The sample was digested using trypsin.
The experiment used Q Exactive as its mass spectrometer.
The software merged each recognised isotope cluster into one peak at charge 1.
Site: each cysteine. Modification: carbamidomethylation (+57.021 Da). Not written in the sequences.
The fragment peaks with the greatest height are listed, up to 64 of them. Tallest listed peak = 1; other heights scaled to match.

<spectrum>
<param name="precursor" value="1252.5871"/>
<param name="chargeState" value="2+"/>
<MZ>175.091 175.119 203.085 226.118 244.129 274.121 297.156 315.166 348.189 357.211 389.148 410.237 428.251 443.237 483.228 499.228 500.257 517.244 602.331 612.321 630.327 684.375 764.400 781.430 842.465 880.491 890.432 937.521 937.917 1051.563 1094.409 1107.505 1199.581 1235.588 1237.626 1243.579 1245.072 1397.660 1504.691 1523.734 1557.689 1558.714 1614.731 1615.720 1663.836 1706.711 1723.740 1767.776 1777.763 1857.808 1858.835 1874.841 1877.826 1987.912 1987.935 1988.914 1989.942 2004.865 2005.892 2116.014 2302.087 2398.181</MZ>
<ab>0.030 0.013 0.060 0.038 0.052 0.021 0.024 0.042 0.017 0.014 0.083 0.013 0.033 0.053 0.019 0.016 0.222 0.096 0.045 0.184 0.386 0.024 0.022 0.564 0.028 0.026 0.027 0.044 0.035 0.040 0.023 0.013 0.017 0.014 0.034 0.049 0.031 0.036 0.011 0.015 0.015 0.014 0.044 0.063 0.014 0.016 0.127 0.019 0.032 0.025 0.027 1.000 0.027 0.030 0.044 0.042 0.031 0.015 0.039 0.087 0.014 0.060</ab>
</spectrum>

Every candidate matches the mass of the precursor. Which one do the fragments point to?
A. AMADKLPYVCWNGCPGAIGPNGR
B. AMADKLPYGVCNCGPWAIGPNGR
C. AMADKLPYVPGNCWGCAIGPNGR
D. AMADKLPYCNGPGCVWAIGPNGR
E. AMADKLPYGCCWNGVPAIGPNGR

E. Matched b and y ions per candidate: 17 for A, 18 for B, 17 for C, 17 for D and 26 for E.

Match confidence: 0.99
Fragment ions:
- 175.09: a2+
- 175.12: y1+
- 203.09: b2+
- 244.13: int(DK)
- 274.12: b3+
- 315.17: int(ADK)
- 357.21: int(DKL)
- 389.15: b4+
- 428.25: int(ADKL)
- 443.24: y4+
- 483.23: y5-NH3+
- 499.23: b5-H2O+
- 500.26: y5+
- 517.24: b5+
- 602.33: a6+
- 612.32: b6-H2O+
- 630.33: b6+
- 684.38: y7+
- 764.40: y8-NH3+
- 781.43: y8+
- 880.49: y9+
- 890.43: b8+
- 937.52: y10+
- 937.92: y17++
- 1051.56: y11+
- 1107.51: b10+
- 1237.63: y12+
- 1243.58: prec-H2O++
- 1397.66: y13+
- 1557.69: y14+
- 1614.73: y15+
- 1706.71: b15-NH3+
- 1723.74: b15+
- 1777.76: y16+
- 1857.81: y17-NH3+
- 1874.84: y17+
- 1987.91: b18-NH3+
- 1987.94: y18+
- 1988.91: b18-NH3+ 13C
- 2116.01: y19+
- 2302.09: y21+